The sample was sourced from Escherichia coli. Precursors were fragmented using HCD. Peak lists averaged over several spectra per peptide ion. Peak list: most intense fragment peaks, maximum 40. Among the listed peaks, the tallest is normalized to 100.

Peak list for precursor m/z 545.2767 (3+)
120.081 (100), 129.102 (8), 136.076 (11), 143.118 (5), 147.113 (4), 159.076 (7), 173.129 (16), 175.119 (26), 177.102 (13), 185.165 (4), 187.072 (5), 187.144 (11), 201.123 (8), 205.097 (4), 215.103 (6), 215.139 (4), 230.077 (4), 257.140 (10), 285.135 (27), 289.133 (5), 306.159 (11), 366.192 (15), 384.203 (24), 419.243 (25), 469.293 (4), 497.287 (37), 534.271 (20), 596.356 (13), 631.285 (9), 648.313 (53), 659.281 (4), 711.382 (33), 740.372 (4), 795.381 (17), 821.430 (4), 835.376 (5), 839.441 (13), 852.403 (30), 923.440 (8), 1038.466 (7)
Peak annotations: y1 at 175.12; y2 at 306.16; y3 at 419.24; y4 at 534.27; y5 at 648.31; y6 at 795.38; y7 at 852.40; y8 at 923.44; y9 at 1038.47; b2 at 285.14; b3 at 384.20; b4 at 497.29; b5 at 596.36; b6 at 711.38; b8 at 839.44; y2-NH3 at 289.13; y5-NH3 at 631.29; y7-NH3 at 835.38; y13-NH3^2 at 740.37; b3-H2O at 366.19; b8-H2O at 821.43; a2 at 257.14; a4 at 469.29; int DA-CO at 159.08; int GF-CO at 177.10; int DA at 187.07; int GF at 205.10; int VD at 215.10; int ND at 230.08; F immonium at 120.08
Assignment: HFVLVDAGFNDLMR
Assignment confidence: 99%
Cleavages seen: 12 of 13 | Organism: Escherichia coli